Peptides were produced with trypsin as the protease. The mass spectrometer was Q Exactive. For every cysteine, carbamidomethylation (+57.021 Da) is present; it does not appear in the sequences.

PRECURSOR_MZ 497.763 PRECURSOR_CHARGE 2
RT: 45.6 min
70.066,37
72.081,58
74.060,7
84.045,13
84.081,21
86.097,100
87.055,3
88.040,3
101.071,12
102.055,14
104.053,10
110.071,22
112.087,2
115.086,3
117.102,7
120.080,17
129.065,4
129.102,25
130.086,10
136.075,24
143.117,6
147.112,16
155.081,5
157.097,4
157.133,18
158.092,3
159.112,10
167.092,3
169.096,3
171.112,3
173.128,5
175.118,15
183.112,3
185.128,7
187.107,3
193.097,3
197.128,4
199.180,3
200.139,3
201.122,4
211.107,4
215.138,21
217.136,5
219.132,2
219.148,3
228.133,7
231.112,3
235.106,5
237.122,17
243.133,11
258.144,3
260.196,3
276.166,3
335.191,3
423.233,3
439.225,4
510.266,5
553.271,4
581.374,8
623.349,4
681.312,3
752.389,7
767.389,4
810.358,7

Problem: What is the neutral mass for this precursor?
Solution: Computed: 993.511 Da. Method: (m/z − 1.00728) × 2.

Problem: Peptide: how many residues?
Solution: Length: 8 residues.

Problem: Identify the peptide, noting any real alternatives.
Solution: LEELAYTR - high, 99%

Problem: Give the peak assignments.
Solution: immonium T = 74.06; immonium E-H2O = 84.05; immonium L/I = 86.10; immonium E = 102.06; immonium R-NH3 = 112.09; immonium Y = 136.08; y1-NH3 = 158.09; y1 = 175.12; a2 = 215.14; b2 = 243.13; y2 = 276.17; y3 = 439.23; y4 = 510.27; y5 = 623.35; y6 = 752.39

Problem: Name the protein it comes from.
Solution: Si:ch73-132f6.5 (lratb.1, A0A671UIY8), residues 557 to 564.

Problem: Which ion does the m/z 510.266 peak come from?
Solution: The annotation at m/z 510.266 is y4, which stands for the last 4 residues (AYTR), charge 1+.